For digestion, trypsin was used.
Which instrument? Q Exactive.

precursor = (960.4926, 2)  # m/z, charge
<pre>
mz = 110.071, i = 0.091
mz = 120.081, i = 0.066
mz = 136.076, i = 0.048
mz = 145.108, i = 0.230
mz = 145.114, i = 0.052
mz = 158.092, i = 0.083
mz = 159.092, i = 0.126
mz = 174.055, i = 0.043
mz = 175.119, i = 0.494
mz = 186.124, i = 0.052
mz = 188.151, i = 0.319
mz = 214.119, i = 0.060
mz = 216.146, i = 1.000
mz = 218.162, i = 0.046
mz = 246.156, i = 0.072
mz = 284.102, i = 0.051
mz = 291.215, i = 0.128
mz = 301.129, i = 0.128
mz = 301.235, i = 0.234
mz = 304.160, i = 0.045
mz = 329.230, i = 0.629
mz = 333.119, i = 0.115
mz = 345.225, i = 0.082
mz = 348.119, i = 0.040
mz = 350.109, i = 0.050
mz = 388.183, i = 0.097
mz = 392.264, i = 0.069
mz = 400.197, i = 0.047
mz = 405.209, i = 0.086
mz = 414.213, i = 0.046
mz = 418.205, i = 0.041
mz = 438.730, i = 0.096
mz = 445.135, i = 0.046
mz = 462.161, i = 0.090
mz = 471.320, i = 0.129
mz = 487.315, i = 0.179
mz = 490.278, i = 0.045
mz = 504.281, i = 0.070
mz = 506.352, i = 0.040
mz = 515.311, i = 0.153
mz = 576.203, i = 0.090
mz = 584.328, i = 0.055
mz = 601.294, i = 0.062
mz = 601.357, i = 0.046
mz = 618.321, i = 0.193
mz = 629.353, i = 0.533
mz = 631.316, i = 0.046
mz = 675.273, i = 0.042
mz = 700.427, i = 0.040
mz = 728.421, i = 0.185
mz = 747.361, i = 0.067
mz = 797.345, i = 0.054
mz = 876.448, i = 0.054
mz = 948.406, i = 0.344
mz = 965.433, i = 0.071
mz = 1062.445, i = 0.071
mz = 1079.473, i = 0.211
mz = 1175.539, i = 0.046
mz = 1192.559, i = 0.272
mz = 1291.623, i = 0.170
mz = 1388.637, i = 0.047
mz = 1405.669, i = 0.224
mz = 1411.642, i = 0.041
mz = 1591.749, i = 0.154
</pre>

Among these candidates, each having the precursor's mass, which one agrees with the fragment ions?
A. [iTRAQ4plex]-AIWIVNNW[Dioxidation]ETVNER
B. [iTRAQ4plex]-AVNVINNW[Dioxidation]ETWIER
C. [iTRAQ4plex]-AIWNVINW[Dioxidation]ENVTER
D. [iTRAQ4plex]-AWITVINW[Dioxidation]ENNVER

[iTRAQ4plex]-AIWNVINW[Dioxidation]ENVTER, labeled C. Ion types: b and y; matched: 12 for A, 3 for B, 17 for C and 6 for D.

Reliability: 0.90
Annotated peaks:
175.119,y1
304.160,y2
405.209,y3
504.281,y4
618.321,y5
747.361,y6
965.433,y7
1079.473,y8
1192.559,y9
1291.623,y10
1405.669,y11
1591.749,y12
216.146,b1
329.230,b2
515.311,b3
629.353,b4
728.421,b5
158.092,y1-NH3
388.183,y3-NH3
601.294,y5-NH3
948.406,y7-NH3
1062.445,y8-NH3
1175.539,y9-NH3
1388.637,y11-NH3
188.151,a1
301.235,a2
487.315,a3
601.357,a4
700.427,a5
186.124,int NV-CO
214.119,int NV
301.129,int WN
333.119,int NW[Dioxidation]
348.119,int W[Dioxidation]E
400.197,int WNV
414.213,int IWN
462.161,int NW[Dioxidation]E
576.203,int NW[Dioxidation]EN
159.092,immonium W
145.108,tag ion